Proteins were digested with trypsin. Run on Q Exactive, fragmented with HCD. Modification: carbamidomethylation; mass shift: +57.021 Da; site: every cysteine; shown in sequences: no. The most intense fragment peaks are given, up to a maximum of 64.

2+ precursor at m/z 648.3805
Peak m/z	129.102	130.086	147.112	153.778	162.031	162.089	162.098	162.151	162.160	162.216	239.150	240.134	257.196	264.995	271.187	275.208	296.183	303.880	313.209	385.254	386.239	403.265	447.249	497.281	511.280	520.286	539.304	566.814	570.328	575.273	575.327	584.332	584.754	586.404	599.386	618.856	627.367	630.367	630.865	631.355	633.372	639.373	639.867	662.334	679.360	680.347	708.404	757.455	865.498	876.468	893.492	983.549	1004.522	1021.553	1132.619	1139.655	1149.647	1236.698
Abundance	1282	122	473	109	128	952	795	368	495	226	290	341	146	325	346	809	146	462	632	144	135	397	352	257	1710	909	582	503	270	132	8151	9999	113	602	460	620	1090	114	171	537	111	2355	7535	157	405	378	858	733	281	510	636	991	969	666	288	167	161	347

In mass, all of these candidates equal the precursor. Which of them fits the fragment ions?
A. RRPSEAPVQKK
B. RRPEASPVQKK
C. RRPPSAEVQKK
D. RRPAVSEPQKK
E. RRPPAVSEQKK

It's B: RRPEASPVQKK.

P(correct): 99%
Marked peaks: {"129.102": "y1-18", "130.086": "y1-17", "147.112": "y1", "257.196": "y2-18", "275.208": "y2", "296.183": "b2-17", "313.209": "b2", "385.254": "y3-18", "386.239": "y3-17", "403.265": "y3", "447.249": "b8(2+)", "511.280": "b9(2+)", "539.304": "b4", "566.814": "b10-17(2+)", "570.328": "y10(2+)", "575.327": "b10(2+)", "599.386": "y5", "639.373": "p-18(2+)", "639.867": "p-17(2+)", "679.360": "b6-18", "680.347": "b6-17", "757.455": "y7", "865.498": "a8", "876.468": "b8-17", "893.492": "b8", "983.549": "y9", "1004.522": "b9-17", "1021.553": "b9", "1132.619": "b10-17", "1139.655": "y10", "1149.647": "b10"}